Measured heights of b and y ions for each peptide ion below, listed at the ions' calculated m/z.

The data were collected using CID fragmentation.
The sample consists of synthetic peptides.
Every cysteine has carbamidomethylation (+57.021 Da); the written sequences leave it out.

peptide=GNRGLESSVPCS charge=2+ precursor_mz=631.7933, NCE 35
266.0805 ... 35 y2
314.1641 ... 1 b6^2+
328.1728 ... 4 b3
363.1333 ... 699 y3
385.1942 ... 2 b4
401.1961 ... 1 b8^2+
450.7303 ... 4 b9^2+
462.2017 ... 30 y4
498.2783 ... 16 b5
499.2567 ... 21 b10^2+
546.2611 ... 2 y10^2+
549.2337 ... 10 y5
579.2720 ... 49 b11^2+
603.2826 ... 6 y11^2+
627.3209 ... 15 b6
714.3529 ... 15 b7
765.3083 ... 9 y7
801.3849 ... 30 b8
878.3924 ... 1 y8
900.4534 ... 1000 b9
935.4139 ... 3 y9
997.5061 ... 5 b10
1091.5150 ... 1 y10
1157.5367 ... 1 b11

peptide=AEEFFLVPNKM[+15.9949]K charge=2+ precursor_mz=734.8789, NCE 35
294.1482 ... 39 y2
330.1296 ... 69 b3
422.2432 ... 30 y3
423.2493 ... 16 y7^2+
477.1980 ... 72 b4
496.7835 ... 11 y8^2+
536.2861 ... 36 y4
570.3177 ... 191 y9^2+
588.3084 ... 6 b10^2+
624.2664 ... 83 b5
633.3389 ... 1000 y5
634.8390 ... 387 y10^2+
699.3603 ... 30 y11^2+
737.3505 ... 20 b6
836.4189 ... 211 b7
845.4913 ... 251 y7
933.4716 ... 4 b8
992.5598 ... 173 y8
1047.5145 ... 4 b9
1139.6282 ... 36 y9
1175.6095 ... 7 b10
1268.6708 ... 14 y10
1322.6449 ... 25 b11

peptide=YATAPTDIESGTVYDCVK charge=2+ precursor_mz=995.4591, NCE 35
336.1554 ... 52 b3
406.2119 ... 84 y3
407.1925 ... 48 b4
504.2453 ... 9 b5
514.7395 ... 2 y9^2+
521.2388 ... 95 y4
579.2608 ... 4 y10^2+
605.2930 ... 24 b6
635.8029 ... 4 y11^2+
684.3021 ... 306 y5
693.3163 ... 1 y12^2+
720.3199 ... 47 b7
743.8401 ... 7 y13^2+
783.3705 ... 250 y6
792.3665 ... 860 y14^2+
827.8851 ... 301 y15^2+
833.4039 ... 73 b8
878.4089 ... 141 y16^2+
884.4182 ... 71 y7
913.9275 ... 17 y17^2+
941.4397 ... 250 y8
962.4465 ... 109 b9
1028.4717 ... 380 y9
1049.4786 ... 19 b10
1106.5000 ... 15 b11
1157.5143 ... 559 y10
1207.5477 ... 33 b12
1270.5984 ... 273 y11
1306.6161 ... 61 b13
1385.6254 ... 95 y12
1469.6794 ... 35 b14
1486.6730 ... 49 y13
1583.7257 ... 1000 y14
1584.7064 ... 443 b15
1654.7629 ... 60 y15
1744.7371 ... 10 b16
1755.8105 ... 18 y16
1826.8477 ... 6 y17
1843.8054 ... 33 b17

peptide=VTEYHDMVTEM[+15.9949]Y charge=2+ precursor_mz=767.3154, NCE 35
329.1166 ... 350 y2
330.1660 ... 42 b3
373.1612 ... 1 b6^2+
438.6815 ... 1 b7^2+
458.1591 ... 74 y3
488.2157 ... 3 b8^2+
493.2293 ... 6 b4
521.2044 ... 3 y8^2+
538.7395 ... 8 b9^2+
559.2068 ... 411 y4
603.2608 ... 86 b10^2+
630.2882 ... 44 b5
658.2753 ... 152 y5
676.7785 ... 434 b11^2+
717.7812 ... 14 y11^2+
745.3151 ... 41 b6
789.3157 ... 17 y6
876.3557 ... 188 b7
904.3427 ... 19 y7
975.4241 ... 1000 b8
1041.4016 ... 20 y8
1076.4717 ... 216 b9
1204.4650 ... 26 y9
1205.5143 ... 330 b10
1333.5076 ... 27 y10
1352.5497 ... 25 b11
1434.5552 ... 2 y11

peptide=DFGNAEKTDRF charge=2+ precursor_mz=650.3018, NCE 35
263.1026 ... 42 b2
320.1241 ... 18 b3
322.1874 ... 152 y2
333.6821 ... 3 y5^2+
381.6745 ... 2 b7^2+
398.2034 ... 6 y6^2+
432.1983 ... 1 b8^2+
434.1670 ... 46 b4
437.2143 ... 62 y3
489.7118 ... 1 b9^2+
490.7434 ... 67 y8^2+
505.2041 ... 57 b5
519.2542 ... 379 y9^2+
538.2620 ... 208 y4
567.7623 ... 178 b10^2+
592.7884 ... 1000 y10^2+
634.2467 ... 29 b6
666.3569 ... 191 y5
762.3417 ... 6 b7
795.3995 ... 172 y6
863.3893 ... 32 b8
866.4366 ... 121 y7
978.4163 ... 91 b9
980.4796 ... 28 y8
1037.5011 ... 72 y9
1134.5175 ... 1 b10
1184.5695 ... 1 y10

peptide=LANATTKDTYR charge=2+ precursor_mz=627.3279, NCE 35
175.1190 ... 3 y1
185.1284 ... 20 b2
299.1714 ... 98 b3
338.1823 ... 36 y2
370.2085 ... 127 b4
408.2165 ... 31 b8^2+
439.2299 ... 571 y3
442.7273 ... 58 y7^2+
458.7404 ... 16 b9^2+
471.2562 ... 65 b5
478.2458 ... 109 y8^2+
535.2673 ... 1000 y9^2+
540.2720 ... 93 b10^2+
554.2569 ... 472 y4
570.7858 ... 559 y10^2+
572.3038 ... 72 b6
682.3519 ... 295 y5
700.3988 ... 54 b7
783.3995 ... 461 y6
815.4258 ... 364 b8
884.4472 ... 688 y7
916.4734 ... 27 b9
955.4843 ... 195 y8
1069.5272 ... 147 y9
1079.5367 ... 103 b10
1140.5643 ... 17 y10